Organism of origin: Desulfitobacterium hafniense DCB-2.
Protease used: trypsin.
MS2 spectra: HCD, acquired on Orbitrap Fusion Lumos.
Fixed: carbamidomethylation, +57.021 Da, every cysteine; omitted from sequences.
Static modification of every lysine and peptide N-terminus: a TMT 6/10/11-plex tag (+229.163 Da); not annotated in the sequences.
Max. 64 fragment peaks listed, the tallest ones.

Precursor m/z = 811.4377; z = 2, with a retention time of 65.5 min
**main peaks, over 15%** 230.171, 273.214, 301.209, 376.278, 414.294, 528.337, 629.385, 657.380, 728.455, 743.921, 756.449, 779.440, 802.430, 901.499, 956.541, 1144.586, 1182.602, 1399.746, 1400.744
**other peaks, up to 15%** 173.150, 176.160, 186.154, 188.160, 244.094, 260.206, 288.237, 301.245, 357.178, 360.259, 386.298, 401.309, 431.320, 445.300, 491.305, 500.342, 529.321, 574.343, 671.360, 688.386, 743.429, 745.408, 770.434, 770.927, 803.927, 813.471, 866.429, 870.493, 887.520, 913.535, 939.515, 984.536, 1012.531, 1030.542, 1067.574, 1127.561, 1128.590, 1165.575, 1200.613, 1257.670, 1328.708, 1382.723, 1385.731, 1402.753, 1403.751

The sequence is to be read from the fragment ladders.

Precursor record: m/z 811.4377 | charge 2+ | neutral mass 1620.861 Da.

y series (read from the C-terminus; start 19.018, water plus a proton):
y1 376.278: +357.260 = K(+229.16)
y2 491.305: +115.027 = D
y? 866.429: +375.124 = a gap that this step does not resolve
The last y ion falls 755.44 short of MH+, which corresponds to a gap that this step does not resolve

We read the b series from the N-terminus, starting from a proton (1.007):
b1 301.209: +300.202 = A with the terminal +229.16
b2 414.294: +113.085 = L/I
b3 528.337: +114.043 = N
b4 657.380: +129.043 = E
b5 756.449: +99.069 = V
b6 813.471: +57.022 = G
b7 870.493: +57.022 = G
b8 984.536: +114.043 = N
Remaining mass between the last b ion and MH+ - H2O: 619.32 = a gap that this step does not resolve

b 984.536 plus y 491.305 differs from the neutral mass plus two protons by 147.03 = M(+15.99)

Spectrum assigned to ALNEVGGNM[+15.9949]DK (calc. 1620.855 Da). The ladders do not distinguish L from I.

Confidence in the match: 99%
Assignments:
- intact tag, 230.171
- internal NE, 244.094
- a(1), 273.214
- b(1), 301.209
- internal LNE, 357.178
- y(1), 376.278
- a(2), 386.298
- b(2), 414.294
- y(2), 491.305
- a(3), 500.342
- b(3), 528.337
- y(3)-CH4SO, 574.343
- a(4), 629.385
- b(4), 657.380
- y(4)-CH4SO, 688.386
- a(5), 728.455
- y(5)-CH4SO, 745.408
- b(5), 756.449
- p-CH4SO++, 779.440
- p-H2O++, 802.430
- b(6), 813.471
- y(6), 866.429
- b(7), 870.493
- y(7)-CH4SO, 901.499
- a(8), 956.541
- b(8), 984.536
- y(8)-CH4SO, 1030.542
- b(9)-CH4SO, 1067.574
- y(9)-CH4SO, 1144.586
- b(10)-CH4SO, 1182.602
- y(10)-CH4SO, 1257.670